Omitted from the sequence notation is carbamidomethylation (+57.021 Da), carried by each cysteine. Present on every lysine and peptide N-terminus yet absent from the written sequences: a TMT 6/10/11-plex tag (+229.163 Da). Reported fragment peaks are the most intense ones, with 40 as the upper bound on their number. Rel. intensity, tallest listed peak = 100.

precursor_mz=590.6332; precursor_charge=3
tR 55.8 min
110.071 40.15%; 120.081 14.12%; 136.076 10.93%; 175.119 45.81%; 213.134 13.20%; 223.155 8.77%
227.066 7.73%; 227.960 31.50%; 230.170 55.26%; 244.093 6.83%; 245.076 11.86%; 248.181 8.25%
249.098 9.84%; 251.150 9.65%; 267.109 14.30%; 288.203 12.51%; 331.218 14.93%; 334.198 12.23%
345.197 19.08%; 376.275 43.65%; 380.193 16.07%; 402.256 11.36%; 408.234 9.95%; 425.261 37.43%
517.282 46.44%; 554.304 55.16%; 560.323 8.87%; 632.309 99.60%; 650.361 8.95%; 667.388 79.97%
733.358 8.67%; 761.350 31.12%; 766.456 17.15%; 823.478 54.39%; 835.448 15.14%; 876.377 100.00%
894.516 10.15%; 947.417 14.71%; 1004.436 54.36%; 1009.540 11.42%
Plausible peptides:
  TADDEDAGVLEHLR: almost certain, 99%
Chemical formula: C71[13C]4H121N20[15N]O28
Theoretical neutral mass: 1768.8794 Da
Precursor error: -0.9 ppm
Backbone bonds with an ion: 13 of 13
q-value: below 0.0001
Species: Drosophila melanogaster
Observed mass: 1768.878 Da
Fragment ions:
110.071 40.15% immonium H; 120.081 14.12% ?; 136.076 10.93% ?; 175.119 45.81% y(1); 213.134 13.20% y(3)^2+; 223.155 8.77% int(HL-CO)
227.066 7.73% int(DE-H2O); 227.960 31.50% ?; 230.170 55.26% whole tag; 244.093 6.83% int(DAG); 245.076 11.86% int(DE); 248.181 8.25% ?
249.098 9.84% int(EH-H2O); 251.150 9.65% int(HL); 267.109 14.30% int(EH); 288.203 12.51% y(2); 331.218 14.93% b(1); 334.198 12.23% y(5)^2+
345.197 19.08% ?; 376.275 43.65% ?; 380.193 16.07% int(LEH); 402.256 11.36% b(2); 408.234 9.95% y(3)-NH3; 425.261 37.43% y(3)
517.282 46.44% b(3); 554.304 55.16% y(4); 560.323 8.87% ?; 632.309 99.60% b(4); 650.361 8.95% y(5)-NH3; 667.388 79.97% y(5)
733.358 8.67% a(5); 761.350 31.12% b(5); 766.456 17.15% y(6); 823.478 54.39% y(7); 835.448 15.14% ?; 876.377 100.00% b(6)
894.516 10.15% y(8); 947.417 14.71% b(7); 1004.436 54.36% b(8); 1009.540 11.42% y(9)

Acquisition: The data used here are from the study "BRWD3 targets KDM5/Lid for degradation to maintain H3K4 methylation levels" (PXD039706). The sample material stems from Drosophila melanogaster. Protease used: trypsin. Acquisition: HCD on Orbitrap Fusion.